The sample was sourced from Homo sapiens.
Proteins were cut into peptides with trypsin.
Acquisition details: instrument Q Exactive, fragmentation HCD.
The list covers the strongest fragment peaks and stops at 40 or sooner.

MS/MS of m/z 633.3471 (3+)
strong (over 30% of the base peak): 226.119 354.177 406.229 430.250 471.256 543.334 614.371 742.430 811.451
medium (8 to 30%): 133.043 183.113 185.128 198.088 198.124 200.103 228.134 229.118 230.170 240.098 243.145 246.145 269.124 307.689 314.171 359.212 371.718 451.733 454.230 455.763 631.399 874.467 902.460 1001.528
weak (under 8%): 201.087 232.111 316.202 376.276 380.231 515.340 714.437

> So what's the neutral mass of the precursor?
1897.019 Da = 3 × (m/z − 1.00728).

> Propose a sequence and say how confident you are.
#1 [TMT6plex]-EALAQC[Carbamidomethyl]VLAEIPQQV (confidence 99%)

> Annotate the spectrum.
133.043 -> immonium C(cam); 185.128 -> int. AL; 198.124 -> int. PQ-CO; 200.103 -> int. AQ; 201.087 -> int. AE; 226.119 -> int. PQ; 228.134 -> y2-H2O; 229.118 -> y2-NH3; 230.170 -> whole tag; 246.145 -> y2; 314.171 -> int. LAE; 354.177 -> int. PQQ; 359.212 -> b1; 430.250 -> b2; 454.230 -> y4-NH3; 471.256 -> y4; 515.340 -> a3; 543.334 -> b3; 614.371 -> b4; 714.437 -> a5; 742.430 -> b5; 874.467 -> a6; 902.460 -> b6; 1001.528 -> b7